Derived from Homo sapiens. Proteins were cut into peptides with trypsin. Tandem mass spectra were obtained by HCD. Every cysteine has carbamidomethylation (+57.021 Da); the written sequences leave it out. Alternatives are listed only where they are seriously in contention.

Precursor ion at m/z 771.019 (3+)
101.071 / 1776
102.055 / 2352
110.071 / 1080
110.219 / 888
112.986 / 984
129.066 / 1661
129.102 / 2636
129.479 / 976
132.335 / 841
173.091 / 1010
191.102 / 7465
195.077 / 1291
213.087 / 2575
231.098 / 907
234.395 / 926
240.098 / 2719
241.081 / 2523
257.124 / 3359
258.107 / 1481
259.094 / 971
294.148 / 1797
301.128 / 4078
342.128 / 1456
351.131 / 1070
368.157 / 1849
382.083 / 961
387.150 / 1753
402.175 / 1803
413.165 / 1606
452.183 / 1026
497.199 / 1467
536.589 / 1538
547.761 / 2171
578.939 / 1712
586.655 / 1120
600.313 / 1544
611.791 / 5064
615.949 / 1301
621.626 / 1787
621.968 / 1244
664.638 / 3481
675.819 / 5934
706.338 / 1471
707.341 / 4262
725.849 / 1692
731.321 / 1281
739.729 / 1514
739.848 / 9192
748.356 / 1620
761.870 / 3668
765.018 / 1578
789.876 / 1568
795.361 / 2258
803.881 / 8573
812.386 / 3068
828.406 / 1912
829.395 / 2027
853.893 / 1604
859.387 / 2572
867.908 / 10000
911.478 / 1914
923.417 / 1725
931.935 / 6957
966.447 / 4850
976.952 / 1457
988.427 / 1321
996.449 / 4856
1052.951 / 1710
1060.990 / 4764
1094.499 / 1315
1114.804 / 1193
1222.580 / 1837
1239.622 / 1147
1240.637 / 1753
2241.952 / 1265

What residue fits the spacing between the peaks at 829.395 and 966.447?
Gap 137.052: histidine (H), residue mass 137.059.

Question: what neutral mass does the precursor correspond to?
2310.035 Da, which is the difference m/z − 1.00728 multiplied by 3.

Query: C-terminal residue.
A, that is, alanine.

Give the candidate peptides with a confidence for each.
- RAACEQLHQQQQQQQEETA, probability 0.99

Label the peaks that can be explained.
  101.071 imm Q
  102.055 imm E
  110.071 imm H
  173.091 y2-H2O+
  191.102 y2+
  213.087 internal ET-H2O
  231.098 internal ET
  240.098 internal EQ-H2O
  241.081 internal EE-H2O
  257.124 internal QQ
  258.107 internal EQ
  259.094 internal EE
  387.150 internal QEE
  547.761 b9++
  611.791 b10++
  675.819 b11++
  739.848 b12++
  765.018 parent-H2O+++
  795.361 b13-NH3++
  803.881 b13++
  829.395 b7+
  853.893 y14-NH3++
  859.387 b14-NH3++
  867.908 b14++
  923.417 b15-NH3++
  931.935 b15++
  966.447 b8+
  996.449 b16++
  1060.990 b17++
  1222.580 b10+